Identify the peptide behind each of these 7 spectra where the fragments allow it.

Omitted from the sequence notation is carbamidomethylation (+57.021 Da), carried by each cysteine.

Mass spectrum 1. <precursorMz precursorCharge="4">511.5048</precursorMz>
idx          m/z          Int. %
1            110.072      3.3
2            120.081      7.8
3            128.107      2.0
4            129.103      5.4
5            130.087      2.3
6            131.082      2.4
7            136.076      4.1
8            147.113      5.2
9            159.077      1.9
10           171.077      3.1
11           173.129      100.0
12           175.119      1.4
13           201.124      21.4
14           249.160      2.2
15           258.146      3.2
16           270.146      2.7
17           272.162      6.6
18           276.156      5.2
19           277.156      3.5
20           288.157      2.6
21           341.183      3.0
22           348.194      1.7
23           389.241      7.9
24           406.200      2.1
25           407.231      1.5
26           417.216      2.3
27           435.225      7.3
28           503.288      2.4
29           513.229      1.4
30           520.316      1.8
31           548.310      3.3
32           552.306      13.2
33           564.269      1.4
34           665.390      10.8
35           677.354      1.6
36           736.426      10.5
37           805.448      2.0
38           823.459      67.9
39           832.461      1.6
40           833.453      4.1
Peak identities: none made
Plausible peptides: no confident match

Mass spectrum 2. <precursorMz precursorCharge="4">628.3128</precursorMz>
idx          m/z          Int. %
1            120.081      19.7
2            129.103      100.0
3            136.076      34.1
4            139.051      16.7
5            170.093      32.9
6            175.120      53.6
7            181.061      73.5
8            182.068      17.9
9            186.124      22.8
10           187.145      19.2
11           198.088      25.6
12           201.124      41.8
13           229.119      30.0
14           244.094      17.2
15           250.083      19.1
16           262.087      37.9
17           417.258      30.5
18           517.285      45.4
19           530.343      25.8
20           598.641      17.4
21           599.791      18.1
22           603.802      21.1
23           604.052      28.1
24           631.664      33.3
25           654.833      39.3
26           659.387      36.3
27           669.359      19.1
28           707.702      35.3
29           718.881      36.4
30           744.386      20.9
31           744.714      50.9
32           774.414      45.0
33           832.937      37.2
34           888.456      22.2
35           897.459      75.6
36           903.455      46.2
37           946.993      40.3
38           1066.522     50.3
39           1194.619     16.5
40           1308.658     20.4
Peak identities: none made
Plausible peptides: unassigned

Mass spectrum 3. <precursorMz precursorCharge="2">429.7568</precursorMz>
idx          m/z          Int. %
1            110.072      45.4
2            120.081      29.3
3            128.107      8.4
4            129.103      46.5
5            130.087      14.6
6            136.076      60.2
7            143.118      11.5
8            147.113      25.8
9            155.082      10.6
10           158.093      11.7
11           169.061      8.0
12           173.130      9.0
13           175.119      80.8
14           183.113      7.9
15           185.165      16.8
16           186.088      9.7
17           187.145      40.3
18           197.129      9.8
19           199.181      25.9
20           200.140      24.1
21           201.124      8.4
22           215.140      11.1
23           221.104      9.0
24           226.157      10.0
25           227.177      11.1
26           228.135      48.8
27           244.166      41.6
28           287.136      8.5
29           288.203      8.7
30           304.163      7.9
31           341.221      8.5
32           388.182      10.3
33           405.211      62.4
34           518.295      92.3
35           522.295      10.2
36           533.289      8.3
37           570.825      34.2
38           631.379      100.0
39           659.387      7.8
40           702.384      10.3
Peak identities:
m/z 175.119: y1 +R
m/z 304.163: y2 +E
m/z 405.211: y3 +T
m/z 518.295: y4 +I
m/z 631.379: y5 +L
m/z 228.135: b3 +GGI
m/z 341.221: b4 +L
m/z 158.093: y1-NH3
m/z 287.136: y2-NH3
m/z 388.182: y3-NH3
m/z 200.140: a3
m/z 187.145: internal IT-CO
m/z 197.129: internal IT-H2O
m/z 199.181: internal IL-CO
m/z 215.140: internal IT
m/z 227.177: internal IL
Plausible peptides:
1. GGILITER [probable]

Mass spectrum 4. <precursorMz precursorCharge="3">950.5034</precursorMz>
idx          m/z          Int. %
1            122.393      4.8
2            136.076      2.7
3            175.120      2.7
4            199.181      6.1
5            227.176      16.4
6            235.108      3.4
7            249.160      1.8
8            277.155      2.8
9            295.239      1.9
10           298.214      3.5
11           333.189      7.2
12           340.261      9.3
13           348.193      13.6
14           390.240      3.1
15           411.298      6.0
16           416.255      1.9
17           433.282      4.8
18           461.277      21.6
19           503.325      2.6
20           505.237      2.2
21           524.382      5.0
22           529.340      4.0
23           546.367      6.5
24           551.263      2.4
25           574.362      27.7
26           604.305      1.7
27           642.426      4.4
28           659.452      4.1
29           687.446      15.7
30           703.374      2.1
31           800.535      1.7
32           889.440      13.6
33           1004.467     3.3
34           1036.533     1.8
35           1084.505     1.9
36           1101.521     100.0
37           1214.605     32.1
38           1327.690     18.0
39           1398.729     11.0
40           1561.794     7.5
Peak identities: none made
Plausible peptides: no confident match

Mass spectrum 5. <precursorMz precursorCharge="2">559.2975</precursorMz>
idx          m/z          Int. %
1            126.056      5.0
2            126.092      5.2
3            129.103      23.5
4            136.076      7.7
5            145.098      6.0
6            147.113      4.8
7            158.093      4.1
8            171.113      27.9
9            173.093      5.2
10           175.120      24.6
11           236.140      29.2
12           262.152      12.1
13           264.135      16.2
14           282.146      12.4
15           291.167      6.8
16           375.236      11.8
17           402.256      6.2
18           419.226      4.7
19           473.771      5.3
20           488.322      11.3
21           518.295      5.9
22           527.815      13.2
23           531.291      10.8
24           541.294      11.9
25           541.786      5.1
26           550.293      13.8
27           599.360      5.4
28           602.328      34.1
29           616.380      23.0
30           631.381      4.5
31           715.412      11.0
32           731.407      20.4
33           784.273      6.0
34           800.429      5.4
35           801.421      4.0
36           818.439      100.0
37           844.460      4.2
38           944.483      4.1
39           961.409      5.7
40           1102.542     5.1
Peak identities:
m/z 175.120: y1 +R
m/z 731.407: y6
m/z 818.439: y7 +S
m/z 158.093: y1-NH3
m/z 800.429: y7-H2O
m/z 801.421: y7-NH3
m/z 282.146: b3-H2O
m/z 173.093: a2
m/z 550.293: precursor-H2O++
Plausible peptides:
1. EAVSKEDLAR [favoured]

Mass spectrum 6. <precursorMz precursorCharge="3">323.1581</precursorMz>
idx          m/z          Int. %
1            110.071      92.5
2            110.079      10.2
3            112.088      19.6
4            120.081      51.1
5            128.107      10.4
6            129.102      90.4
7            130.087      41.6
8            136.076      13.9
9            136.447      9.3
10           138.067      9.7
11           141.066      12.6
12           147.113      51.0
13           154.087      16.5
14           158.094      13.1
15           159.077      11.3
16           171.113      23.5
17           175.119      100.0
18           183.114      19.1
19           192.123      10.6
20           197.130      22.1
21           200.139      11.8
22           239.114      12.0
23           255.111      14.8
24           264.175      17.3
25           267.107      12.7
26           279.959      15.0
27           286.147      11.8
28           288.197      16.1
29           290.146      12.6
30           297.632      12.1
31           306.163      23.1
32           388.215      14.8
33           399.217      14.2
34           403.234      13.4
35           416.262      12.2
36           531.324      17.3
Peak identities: none made
Plausible peptides: no peptide assigned

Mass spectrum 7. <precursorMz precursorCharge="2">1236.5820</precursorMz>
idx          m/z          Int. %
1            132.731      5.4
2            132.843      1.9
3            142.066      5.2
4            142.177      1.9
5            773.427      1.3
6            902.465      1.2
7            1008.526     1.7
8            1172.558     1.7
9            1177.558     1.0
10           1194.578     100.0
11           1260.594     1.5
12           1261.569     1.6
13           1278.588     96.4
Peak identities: none made
Plausible peptides: unidentified

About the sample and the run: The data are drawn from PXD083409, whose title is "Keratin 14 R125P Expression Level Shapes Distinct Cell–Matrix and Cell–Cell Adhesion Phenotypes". Derived from Homo sapiens. Sample details: material: integrin adhesion complexes from keratinocytes; time: 72 h culture; extract: DTBP-crosslinked integrin adhesion complex isolation, in-gel trypsin digestion. The proteins were cleaved with trypsin. The mass spectrometer was Q Exactive HF.